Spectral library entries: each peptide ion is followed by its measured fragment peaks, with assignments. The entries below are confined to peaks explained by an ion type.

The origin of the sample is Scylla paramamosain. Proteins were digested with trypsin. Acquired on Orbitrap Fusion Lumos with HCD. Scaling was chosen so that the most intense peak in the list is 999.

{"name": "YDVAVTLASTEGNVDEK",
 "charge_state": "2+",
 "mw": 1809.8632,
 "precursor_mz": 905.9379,
 "mass": [129.102,136.076,143.118,147.113,171.113,187.108,187.144,197.128,201.123,213.087,215.102,215.139,231.097,251.102,254.150,258.145,272.161,276.155,279.098,286.140,378.166,391.182,449.203,490.250,661.314],
 "y": [234,698,177,140,252,140,169,97,119,84,221,162,106,284,148,293,118,184,999,257,527,241,141,130,183],
 "assignment": ["y1-H2O","Y immonium","int(VA-CO)","y1","int(VA)","int(DV-CO)","int(TL-CO)","int(TL-H2O)","int(VT)","int(TE-H2O)","int(DV)","int(TL)","int(TE)","a2","int(AVT-H2O)","y2-H2O","int(AVT)","y2","b2","int(DVA)","b3","y3","b4","y4","y6"]}
How sure: 99%

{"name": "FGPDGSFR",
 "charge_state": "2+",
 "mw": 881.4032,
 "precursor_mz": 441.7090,
 "mass": [120.081,127.087,155.082,158.092,175.119,177.102,185.092,205.097,213.087,270.109,305.161,322.187,339.664,409.220,449.214,466.241,563.258,564.241,581.267,678.320,735.341],
 "y": [999,131,51,75,281,80,66,42,72,60,90,70,105,42,43,698,61,43,683,123,226],
 "assignment": ["F immonium","int(GP-CO)","int(GP)","y1-NH3","y1","a2","int(PD-CO)","b2","int(PD)","int(GPD)","y2-NH3","y2","y6^2","y3","y4-NH3","y4","y5-H2O","y5-NH3","y5","y6","y7"]}
How sure: 99%

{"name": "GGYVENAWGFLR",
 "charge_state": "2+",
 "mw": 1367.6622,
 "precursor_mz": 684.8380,
 "mass": [120.081,136.076,159.092,175.119,201.123,229.118,271.176,278.114,492.293,678.372,749.408,863.452,974.483,992.494,1091.563],
 "y": [405,999,161,231,209,72,65,166,169,240,168,290,76,443,134],
 "assignment": ["F immonium","Y immonium","W immonium","y1","int(VE-CO)","int(VE)","y2-NH3","b3","y4","y5","y6","y7","y8-H2O","y8","y9"]}
How sure: 99%